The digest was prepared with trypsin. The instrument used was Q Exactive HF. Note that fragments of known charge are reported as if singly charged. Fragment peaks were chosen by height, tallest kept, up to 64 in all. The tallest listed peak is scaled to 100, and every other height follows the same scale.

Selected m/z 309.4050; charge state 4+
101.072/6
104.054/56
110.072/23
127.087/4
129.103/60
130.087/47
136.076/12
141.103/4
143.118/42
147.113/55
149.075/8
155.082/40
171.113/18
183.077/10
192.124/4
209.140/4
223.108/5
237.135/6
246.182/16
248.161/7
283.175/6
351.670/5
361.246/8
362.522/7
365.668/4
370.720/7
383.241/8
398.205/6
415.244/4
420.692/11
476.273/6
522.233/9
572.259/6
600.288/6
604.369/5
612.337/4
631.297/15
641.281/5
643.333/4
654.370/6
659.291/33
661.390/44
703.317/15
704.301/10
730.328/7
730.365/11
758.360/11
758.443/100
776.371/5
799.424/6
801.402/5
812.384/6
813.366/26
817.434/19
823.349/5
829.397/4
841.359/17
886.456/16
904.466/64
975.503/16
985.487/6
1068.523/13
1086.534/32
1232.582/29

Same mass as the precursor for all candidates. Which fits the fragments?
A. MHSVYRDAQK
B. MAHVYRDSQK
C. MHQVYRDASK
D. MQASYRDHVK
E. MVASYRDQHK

Answer D: MQASYRDHVK.

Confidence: very high, 99%
Matched peaks:
101.07,imm(Q)
104.05,imm(M)
110.07,imm(H)
129.10,y1-H2O
130.09,y1-NH3
136.08,imm(Y)
147.11,y1
192.12,y3++
246.18,y2
383.24,y3
522.23,int. SYRD
572.26,int. YRDH
654.37,y5
799.42,y6-H2O
817.43,y6
886.46,y7-H2O
904.47,y7
975.50,y8
1086.53,y9-NH3